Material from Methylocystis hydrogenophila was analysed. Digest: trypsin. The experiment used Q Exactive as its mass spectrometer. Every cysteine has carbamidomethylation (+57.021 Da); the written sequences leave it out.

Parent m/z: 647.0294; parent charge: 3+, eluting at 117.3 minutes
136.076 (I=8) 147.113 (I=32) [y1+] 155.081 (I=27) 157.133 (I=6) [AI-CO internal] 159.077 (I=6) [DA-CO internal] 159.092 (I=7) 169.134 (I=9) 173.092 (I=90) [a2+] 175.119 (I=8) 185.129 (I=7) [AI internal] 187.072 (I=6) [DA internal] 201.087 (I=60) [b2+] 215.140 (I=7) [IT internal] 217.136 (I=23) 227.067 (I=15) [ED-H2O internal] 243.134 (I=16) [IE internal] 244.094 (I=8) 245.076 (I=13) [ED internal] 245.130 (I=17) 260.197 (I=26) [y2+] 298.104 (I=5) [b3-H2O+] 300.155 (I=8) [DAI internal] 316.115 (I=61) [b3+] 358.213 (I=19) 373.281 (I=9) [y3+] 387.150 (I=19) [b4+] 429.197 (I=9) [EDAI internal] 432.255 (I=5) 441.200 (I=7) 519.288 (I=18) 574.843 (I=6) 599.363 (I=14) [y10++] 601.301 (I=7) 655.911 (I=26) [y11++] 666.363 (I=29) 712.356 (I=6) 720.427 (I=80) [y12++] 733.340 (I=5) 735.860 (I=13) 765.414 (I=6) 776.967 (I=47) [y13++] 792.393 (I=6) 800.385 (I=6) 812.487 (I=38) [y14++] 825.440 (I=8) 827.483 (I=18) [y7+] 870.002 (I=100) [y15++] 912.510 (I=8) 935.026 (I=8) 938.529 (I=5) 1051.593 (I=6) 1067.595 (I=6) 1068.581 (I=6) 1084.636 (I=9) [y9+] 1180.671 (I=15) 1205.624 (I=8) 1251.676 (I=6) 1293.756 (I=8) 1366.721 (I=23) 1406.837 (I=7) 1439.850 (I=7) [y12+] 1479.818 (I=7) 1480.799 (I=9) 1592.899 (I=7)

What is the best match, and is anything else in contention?
1. AEDAIELITRPLEDIIK | 99%

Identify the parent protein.
Multidrug transporter AcrB (LMG27198_34230, A0A9W6LTF2, Methylocystis echinoides), residues 67 to 83 (shared; other genes: 2).

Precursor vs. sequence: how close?
Calculated m/z 647.0297 implies an error of -0.5 ppm.